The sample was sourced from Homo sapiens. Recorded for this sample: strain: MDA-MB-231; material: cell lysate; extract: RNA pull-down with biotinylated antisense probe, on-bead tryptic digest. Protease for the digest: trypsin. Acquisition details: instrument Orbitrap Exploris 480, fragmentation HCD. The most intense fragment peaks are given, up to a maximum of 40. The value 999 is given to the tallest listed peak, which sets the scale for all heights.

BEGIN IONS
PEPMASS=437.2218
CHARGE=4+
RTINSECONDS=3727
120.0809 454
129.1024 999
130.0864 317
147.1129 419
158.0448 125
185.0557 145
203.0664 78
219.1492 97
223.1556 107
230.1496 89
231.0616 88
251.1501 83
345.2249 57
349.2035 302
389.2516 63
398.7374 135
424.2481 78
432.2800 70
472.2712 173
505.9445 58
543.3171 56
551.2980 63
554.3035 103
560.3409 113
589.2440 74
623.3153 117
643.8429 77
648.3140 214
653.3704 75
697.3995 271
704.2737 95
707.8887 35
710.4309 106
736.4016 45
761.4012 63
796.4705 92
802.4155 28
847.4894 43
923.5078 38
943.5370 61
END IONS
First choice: N[Deamidated]DTKEDVFVHQTAIK (98%)
Chemical formula: C76H120N20O27; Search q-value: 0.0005; Measured neutral mass: 1744.858 Da; Residues the ladder does not order: N1-D2, T12-I14
Annotation: 120.0809 Imm-F; 129.1024 y1-H2O; 130.0864 y1-NH3; 147.1129 y1; 203.0664 a2; 230.1496 internal TK; 231.0616 b2; 349.2035 y6++; 398.7374 y7++; 432.2800 y4; 472.2712 y8++; 505.9445 y13+++; 543.3171 y5-NH3; 560.3409 y5; 589.2440 b5; 643.8429 y11++; 697.3995 y6; 704.2737 b6; 707.8887 y12++; 796.4705 y7; 943.5370 y8